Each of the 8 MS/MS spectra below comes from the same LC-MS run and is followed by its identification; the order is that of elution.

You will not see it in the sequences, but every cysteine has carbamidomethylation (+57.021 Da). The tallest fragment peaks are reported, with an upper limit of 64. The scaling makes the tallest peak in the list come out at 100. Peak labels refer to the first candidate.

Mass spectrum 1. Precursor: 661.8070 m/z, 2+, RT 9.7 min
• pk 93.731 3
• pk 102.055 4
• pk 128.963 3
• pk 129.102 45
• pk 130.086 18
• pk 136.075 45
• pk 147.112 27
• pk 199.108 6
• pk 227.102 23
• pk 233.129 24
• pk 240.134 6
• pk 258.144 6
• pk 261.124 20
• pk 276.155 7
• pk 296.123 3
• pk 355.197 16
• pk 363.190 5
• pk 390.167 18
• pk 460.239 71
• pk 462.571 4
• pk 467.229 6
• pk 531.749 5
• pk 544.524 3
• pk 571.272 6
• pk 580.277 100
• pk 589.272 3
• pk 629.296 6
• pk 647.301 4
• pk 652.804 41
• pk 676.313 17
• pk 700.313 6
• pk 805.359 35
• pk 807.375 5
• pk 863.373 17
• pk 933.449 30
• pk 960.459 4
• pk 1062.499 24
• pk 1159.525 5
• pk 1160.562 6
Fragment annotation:
102.055: E immonium
129.102: y1-18
130.086: y1-17
136.075: Y immonium
147.112: y1
199.108: int PE-28
227.102: int PE
233.129: a2
258.144: y2-18
261.124: b2
276.155: y2
355.197: int PEK
363.190: y3
390.167: b3
460.239: y4
467.229: y8^2+
531.749: y9^2+
571.272: y5-18
580.277: y10^2+
589.272: y5
629.296: b5-18
647.301: b5
652.804: p-18^2+
676.313: y6
700.313: int PEKESE
805.359: y7
863.373: b7
933.449: y8
1062.499: y9
Leading candidate: YPEKESEPSEK, firm, 99%
Elemental formula: C57H87N13O23
Precursor mass error: -3.3 ppm
Backbone bonds with an ion: 10 of 10
Source protein: E3 ubiquitin-protein ligase RBBP6 (RBBP6, Q7Z6E9)
Location: 1362-1372
Species: Homo sapiens
Precursor neutral mass: 1321.599 Da

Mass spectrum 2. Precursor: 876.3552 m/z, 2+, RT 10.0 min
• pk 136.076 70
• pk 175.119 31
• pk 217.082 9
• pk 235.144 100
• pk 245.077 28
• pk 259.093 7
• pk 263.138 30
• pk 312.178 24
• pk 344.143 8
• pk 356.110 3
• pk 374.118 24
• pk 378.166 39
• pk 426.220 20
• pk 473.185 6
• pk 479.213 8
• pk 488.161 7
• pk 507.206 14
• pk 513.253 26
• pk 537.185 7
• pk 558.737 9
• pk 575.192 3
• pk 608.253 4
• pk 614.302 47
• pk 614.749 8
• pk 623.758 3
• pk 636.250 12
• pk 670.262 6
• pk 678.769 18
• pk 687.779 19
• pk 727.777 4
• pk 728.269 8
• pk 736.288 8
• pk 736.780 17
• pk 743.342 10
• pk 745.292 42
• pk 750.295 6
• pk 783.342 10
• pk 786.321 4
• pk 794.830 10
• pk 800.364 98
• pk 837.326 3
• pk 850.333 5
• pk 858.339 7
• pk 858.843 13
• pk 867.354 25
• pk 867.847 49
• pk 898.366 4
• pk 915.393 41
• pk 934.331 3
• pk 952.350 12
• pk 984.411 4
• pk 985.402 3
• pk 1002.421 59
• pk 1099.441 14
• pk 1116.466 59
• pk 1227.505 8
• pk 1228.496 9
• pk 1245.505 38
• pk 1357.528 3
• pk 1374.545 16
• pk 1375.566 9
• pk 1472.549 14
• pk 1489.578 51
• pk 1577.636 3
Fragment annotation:
136.076: Y immonium
175.119: y1
217.082: int DE-28
235.144: a2
245.077: int DE
259.093: int EE
263.138: b2
312.178: y2
344.143: int VDE
356.110: int DEE-18
374.118: int DEE
378.166: b3
426.220: y3
473.185: int VDEE
479.213: a4
488.161: int DEEN
507.206: b4
513.253: y4
558.737: y10^2+
608.253: a5
614.302: y5
614.749: y11-17^2+
636.250: b5
678.769: y12-18^2+
687.779: y12^2+
736.288: y13-18^2+
736.780: y13-17^2+
743.342: y6
745.292: y13^2+
750.295: b6
783.342: y7-17
786.321: y14-17^2+
794.830: y14^2+
800.364: y7
837.326: b7
867.354: p-18^2+
867.847: p-17^2+
898.366: y8-17
915.393: y8
952.350: b8
984.411: y9-18
985.402: y9-17
1002.421: y9
1099.441: y10-17
1116.466: y10
1227.505: y11-18
1245.505: y11
1357.528: y12-17
1374.545: y12
1472.549: y13-17
1489.578: y13
Leading candidate: YVDEENSDGETSNHR, good, 90%
Elemental formula: C69H102N22O32
Precursor mass error: -4.1 ppm
Backbone bonds with an ion: 14 of 14
Source protein: Protein KRI1 homolog (KRI1, Q8N9T8)
Location: 130-144
Species: Homo sapiens
Precursor neutral mass: 1750.696 Da

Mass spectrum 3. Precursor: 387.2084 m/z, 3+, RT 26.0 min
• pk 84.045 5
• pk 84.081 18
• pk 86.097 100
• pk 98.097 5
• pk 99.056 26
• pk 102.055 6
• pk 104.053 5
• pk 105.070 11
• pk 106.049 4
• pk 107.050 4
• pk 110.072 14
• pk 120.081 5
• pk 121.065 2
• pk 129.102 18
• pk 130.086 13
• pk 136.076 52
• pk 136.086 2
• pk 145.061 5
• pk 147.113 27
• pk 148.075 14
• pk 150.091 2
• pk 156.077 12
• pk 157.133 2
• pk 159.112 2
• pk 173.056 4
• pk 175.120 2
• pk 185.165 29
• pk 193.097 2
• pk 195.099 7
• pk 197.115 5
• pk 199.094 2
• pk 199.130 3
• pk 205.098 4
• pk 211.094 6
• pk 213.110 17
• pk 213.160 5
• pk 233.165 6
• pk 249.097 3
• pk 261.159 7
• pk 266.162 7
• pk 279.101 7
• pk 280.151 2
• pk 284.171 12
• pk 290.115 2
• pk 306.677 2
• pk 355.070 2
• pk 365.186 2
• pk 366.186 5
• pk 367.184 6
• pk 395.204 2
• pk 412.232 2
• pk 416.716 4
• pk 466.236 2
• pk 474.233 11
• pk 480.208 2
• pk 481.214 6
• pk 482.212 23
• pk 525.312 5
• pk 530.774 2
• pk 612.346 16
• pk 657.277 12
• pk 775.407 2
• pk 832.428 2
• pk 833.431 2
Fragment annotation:
84.045: Q-17 immonium
84.081: K-17 immonium
86.097: L/I immonium
110.072: H immonium
129.102: y1-18
130.086: y1-17
136.076: Y immonium
145.061: int N[+0.9840]G-28
147.113: y1
173.056: int N[+0.9840]G
185.165: a2
213.160: b2
266.162: y2-18
284.171: y2
306.677: y5^2+
395.204: y3-17
412.232: y3
416.716: y7^2+
474.233: y8^2+
525.312: y4
530.774: y9^2+
612.346: y5
775.407: y6
832.428: y7
833.431: y7 13C
Leading candidate: VLN[+0.9840]GYSLQHK, firm, 99%
Elemental formula: C52H82N14O16
Precursor mass error: +0.0 ppm
Backbone bonds with an ion: 9 of 9
Source protein: Chromodomain-helicase-DNA-binding protein 4 (CHD4, Q14839)
Location: 888-897
Species: Homo sapiens
Precursor neutral mass: 1158.603 Da

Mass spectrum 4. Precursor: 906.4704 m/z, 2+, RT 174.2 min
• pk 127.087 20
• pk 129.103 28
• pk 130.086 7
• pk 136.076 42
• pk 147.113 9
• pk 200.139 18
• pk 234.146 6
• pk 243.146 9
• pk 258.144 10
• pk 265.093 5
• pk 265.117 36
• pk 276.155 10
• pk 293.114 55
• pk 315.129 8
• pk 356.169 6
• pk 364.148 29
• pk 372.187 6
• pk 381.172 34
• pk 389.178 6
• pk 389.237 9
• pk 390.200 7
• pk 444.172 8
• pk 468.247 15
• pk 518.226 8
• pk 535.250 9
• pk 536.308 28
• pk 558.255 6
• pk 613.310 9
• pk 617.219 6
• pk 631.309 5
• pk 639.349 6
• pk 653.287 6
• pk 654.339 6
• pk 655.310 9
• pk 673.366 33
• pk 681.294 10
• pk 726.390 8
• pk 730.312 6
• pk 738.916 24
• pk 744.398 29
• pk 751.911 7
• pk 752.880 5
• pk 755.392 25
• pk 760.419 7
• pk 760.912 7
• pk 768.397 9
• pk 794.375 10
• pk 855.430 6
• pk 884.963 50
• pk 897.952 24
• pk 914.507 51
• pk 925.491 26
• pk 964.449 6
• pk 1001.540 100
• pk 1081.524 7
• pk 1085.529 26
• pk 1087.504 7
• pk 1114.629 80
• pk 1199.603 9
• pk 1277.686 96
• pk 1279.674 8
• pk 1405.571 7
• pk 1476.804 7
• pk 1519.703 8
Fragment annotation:
129.103: y1-18
130.086: y1-17
136.076: Y immonium
147.113: y1
243.146: int AK[+43.0058]
258.144: y2-18
265.117: a2
276.155: y2
293.114: b2
356.169: int AHF
364.148: b3
372.187: int EAK[+43.0058]
389.237: y3
390.200: int FLE
518.226: b4-17
535.250: b4
536.308: y4
639.349: y11^2+
673.366: y5
681.294: b5-17
726.390: y6-18
744.398: y6
751.911: y13-17^2+
760.419: y13^2+
794.375: b6-17
897.952: p-17^2+
914.507: y8
1001.540: y9
1114.629: y10
1277.686: y11
Leading candidate: YEAK[+43.0058]YLSGIAHFLEK, good, 90%; alternatively [+43.0058]-YEAKYLSGIAHFLEK, speculative, 5%
Elemental formula: C85H126N20O24
Precursor mass error: +0.5 ppm
Backbone bonds with an ion: 12 of 14
Source protein: Mitochondrial-processing peptidase subunit alpha (PMPCA, Q10713)
Location: 100-114
Species: Homo sapiens
Precursor neutral mass: 1810.926 Da

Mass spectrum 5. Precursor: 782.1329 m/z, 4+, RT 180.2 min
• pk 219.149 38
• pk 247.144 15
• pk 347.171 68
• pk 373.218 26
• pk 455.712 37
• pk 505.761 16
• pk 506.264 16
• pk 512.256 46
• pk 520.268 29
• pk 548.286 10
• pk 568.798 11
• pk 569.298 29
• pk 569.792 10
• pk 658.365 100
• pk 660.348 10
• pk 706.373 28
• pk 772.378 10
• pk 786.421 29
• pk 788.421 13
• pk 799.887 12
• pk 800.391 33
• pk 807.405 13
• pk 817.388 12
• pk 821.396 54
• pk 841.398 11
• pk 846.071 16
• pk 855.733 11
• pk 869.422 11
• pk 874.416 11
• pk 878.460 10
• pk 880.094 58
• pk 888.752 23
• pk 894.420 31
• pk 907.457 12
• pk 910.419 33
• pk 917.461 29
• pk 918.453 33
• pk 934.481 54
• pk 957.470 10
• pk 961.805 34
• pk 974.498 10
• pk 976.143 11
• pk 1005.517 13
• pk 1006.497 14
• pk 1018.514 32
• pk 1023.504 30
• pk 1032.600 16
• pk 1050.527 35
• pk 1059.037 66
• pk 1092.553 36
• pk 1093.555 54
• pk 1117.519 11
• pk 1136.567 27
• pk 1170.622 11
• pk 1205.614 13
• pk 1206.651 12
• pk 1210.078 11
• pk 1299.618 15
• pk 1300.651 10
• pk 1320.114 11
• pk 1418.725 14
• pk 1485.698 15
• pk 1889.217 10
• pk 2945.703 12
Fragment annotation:
505.761: y8^2+
506.264: y8^2+ 13C
658.365: y5
786.421: y6
799.887: y13^2+
846.071: y21^3+
855.733: b22^3+
957.470: b16^2+
961.805: y24^3+
974.498: y16^2+
1299.618: y11
1485.698: y12
Leading candidate: [+43.0058]-AQFVTCGQDKLVHLWSSDSHQPLWSR, good, 85%
Elemental formula: C138H205N41O41S
Precursor mass error: +2.8 ppm
Backbone bonds with an ion: 11 of 25
Source protein: Echinoderm microtubule-associated protein-like 2 (EML2, O95834)
Location: 390-415
Species: Homo sapiens
Precursor neutral mass: 3124.502 Da

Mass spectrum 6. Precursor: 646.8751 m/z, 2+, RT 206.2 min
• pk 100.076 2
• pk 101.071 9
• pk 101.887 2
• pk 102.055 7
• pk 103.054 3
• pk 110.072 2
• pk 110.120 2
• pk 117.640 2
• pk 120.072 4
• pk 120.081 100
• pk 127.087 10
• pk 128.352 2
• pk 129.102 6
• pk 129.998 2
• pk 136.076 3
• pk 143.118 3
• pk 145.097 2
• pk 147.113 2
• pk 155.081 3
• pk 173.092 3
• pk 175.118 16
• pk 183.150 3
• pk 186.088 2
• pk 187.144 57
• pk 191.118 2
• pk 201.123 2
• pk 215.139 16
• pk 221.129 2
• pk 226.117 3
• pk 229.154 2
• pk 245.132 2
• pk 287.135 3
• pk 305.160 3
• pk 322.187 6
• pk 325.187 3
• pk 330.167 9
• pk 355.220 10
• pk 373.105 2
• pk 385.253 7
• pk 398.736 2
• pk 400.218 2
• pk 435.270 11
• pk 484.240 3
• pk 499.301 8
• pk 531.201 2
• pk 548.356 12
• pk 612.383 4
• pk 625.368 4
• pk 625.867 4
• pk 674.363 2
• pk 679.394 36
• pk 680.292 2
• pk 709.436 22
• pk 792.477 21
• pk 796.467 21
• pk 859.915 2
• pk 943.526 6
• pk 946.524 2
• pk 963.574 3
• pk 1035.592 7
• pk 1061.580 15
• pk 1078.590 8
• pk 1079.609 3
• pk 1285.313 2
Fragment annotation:
120.081: F immonium
175.118: y1
187.144: a2
215.139: b2
245.132: int IM
287.135: int DK[+43.0058]
305.160: y2-17
322.187: y2
330.167: b3
400.218: int LDK[+43.0058]
435.270: y3
484.240: b4-17
548.356: y4
679.394: y5
792.477: y6
963.574: y7
1061.580: y8-17
Leading candidate: TLDK[+43.0058]IMILFR, good, 95%
Elemental formula: C59H101N15O15S
Precursor mass error: +2.6 ppm
Backbone bonds with an ion: 8 of 9
Source protein: Cullin-4A (CUL4A, Q13619)
Location: 432-441
Species: Homo sapiens
Precursor neutral mass: 1291.736 Da

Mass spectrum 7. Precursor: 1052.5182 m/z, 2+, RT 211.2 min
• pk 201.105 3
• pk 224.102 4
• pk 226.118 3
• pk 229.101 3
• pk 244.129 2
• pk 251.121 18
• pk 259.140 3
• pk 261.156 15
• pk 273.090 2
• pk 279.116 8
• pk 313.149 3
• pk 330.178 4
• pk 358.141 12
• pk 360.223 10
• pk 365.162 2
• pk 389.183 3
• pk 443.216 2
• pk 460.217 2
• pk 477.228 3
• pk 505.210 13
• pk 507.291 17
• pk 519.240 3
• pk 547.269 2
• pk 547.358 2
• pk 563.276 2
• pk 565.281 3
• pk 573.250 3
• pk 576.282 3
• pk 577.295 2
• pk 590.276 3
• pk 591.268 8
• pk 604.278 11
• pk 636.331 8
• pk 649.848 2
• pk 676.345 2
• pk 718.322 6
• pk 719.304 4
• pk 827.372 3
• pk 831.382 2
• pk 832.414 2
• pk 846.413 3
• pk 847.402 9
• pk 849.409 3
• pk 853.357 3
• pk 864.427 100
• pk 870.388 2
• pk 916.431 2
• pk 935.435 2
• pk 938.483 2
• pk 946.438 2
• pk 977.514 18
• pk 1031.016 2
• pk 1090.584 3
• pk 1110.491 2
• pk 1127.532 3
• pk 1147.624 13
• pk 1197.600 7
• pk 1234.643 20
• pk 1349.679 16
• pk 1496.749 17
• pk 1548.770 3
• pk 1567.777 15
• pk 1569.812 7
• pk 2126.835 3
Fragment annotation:
201.105: int PM-28
229.101: int PM
244.129: y2-17
261.156: y2
358.141: int PME
360.223: y3
505.210: int PMEF
507.291: y4
519.240: b4-18
590.276: b5-18
591.268: b5-17
604.278: int PMEFV
636.331: y5
718.322: int PMEFVN
846.413: y7-18
847.402: y7-17
853.357: b7-17
864.427: y7
870.388: b7
977.514: y8
1090.584: y9
1110.491: b10-17
1127.532: b10
1147.624: y10
1234.643: y11
1349.679: y12
1496.749: y13
1567.777: y14
Leading candidate: [+43.0058]-MFSKAFDSGIIPMEFVNK, good, 85%; alternatively MFSK[+43.0058]AFDSGIIPMEFVNK, speculative, 10%
Elemental formula: C96H146N22O27S2
Precursor mass error: +2.3 ppm
Backbone bonds with an ion: 12 of 17
Source protein: ATP-citrate synthase (ACLY, P53396)
Location: 945-962
Species: Homo sapiens
Precursor neutral mass: 2103.022 Da

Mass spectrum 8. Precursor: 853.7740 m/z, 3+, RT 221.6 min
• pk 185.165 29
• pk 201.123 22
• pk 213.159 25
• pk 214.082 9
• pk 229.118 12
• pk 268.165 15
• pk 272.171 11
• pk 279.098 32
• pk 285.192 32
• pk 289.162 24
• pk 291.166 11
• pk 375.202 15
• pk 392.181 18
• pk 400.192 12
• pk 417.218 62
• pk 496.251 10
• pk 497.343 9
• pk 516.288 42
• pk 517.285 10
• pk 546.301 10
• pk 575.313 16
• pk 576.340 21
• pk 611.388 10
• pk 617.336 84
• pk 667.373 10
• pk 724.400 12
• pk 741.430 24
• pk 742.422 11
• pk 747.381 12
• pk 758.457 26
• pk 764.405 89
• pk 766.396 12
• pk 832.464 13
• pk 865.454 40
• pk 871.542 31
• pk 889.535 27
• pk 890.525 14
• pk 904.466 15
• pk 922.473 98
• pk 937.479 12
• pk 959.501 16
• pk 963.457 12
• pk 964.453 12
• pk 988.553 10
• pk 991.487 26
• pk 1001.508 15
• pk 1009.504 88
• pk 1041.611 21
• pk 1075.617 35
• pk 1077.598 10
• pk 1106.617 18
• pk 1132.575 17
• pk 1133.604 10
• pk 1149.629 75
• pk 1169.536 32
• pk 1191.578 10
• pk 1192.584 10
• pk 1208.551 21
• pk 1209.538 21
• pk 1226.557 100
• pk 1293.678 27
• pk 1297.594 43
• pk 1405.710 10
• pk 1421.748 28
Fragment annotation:
201.123: int TV
229.118: int DI
279.098: int YD
289.162: y2
375.202: int NFL
392.181: int LYD
400.192: y3-17
417.218: y3
496.251: y9-18^2+
497.343: b4
516.288: y4
575.313: b9^2+
611.388: b5
617.336: y5
667.373: b11^2+
741.430: b6-17
747.381: y6-17
758.457: b6
764.405: y6
865.454: y7
871.542: b7
904.466: y8-18
922.473: y8
991.487: y9-18
1009.504: y9
1149.629: b9
1169.536: y10
1208.551: y11-18
1209.538: y11-17
1226.557: y11
1297.594: y12
Leading candidate: [+43.0058]-VILKNFLYDIAGCSGTFTVQNR, firm, 98%
Elemental formula: C114H179N31O34S
Precursor mass error: +2.0 ppm
Backbone bonds with an ion: 16 of 21
Source protein: GMP synthase [glutamine-hydrolyzing] (GMPS, P49915)
Location: 201-222
Species: Homo sapiens
Precursor neutral mass: 2558.300 Da

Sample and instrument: The sample material stems from Homo sapiens. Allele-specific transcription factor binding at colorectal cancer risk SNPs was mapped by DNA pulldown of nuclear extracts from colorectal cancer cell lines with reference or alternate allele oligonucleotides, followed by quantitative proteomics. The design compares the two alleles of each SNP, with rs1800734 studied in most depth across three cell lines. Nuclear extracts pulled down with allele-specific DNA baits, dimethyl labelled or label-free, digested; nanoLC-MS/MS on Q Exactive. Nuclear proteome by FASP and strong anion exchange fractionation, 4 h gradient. Sample conditions: strain: LoVo. The proteins underwent trypsin digestion. The experiment used HCD for fragmentation.